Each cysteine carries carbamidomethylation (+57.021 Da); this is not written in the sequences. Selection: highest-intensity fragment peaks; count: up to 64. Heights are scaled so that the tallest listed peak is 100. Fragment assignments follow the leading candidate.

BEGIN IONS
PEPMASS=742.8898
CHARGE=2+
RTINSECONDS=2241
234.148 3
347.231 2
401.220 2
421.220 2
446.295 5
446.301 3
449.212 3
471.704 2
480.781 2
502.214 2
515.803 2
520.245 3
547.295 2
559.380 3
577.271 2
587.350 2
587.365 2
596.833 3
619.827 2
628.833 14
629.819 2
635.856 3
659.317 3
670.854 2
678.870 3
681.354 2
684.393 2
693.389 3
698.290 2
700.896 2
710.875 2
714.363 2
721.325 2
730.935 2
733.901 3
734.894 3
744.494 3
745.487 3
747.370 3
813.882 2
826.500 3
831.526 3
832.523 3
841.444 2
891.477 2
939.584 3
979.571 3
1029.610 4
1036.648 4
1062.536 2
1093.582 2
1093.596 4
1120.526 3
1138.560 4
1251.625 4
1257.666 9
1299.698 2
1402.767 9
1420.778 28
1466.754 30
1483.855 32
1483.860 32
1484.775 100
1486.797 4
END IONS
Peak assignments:
m/z 234.15: y2 +SK
m/z 347.23: y3 +I
m/z 446.30: y4 +V
m/z 520.25: b5
m/z 1138.56: b10
m/z 1251.63: b11 +I
m/z 659.32: b6-NH3
m/z 1120.53: b10-H2O
m/z 733.90: parent-H2O++
m/z 1484.78: parent
Sequences that fit:
1. LGDFSRFTDVISK (prob. 90%)
Elemental formula: C67H105N17O21 | Calculated monoisotopic mass: 1483.7671 Da | Mass error: -1.4 ppm | Bonds covered: 4 of 12 | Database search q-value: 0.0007 | Taxon: Chryseobacterium nematophagum | Precursor neutral mass: 1483.765 Da | Residues whose order the peaks leave open: L1-S5, R6-D9, S12-K13

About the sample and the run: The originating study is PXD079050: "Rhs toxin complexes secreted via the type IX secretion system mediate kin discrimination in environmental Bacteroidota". Organism: Chryseobacterium nematophagum. Recorded for this sample: material: culture supernatant (secreted proteins); genotype: wild type; time: overnight culture; extract: TCA precipitation. Protease: trypsin. Data were collected on timsTOF HT.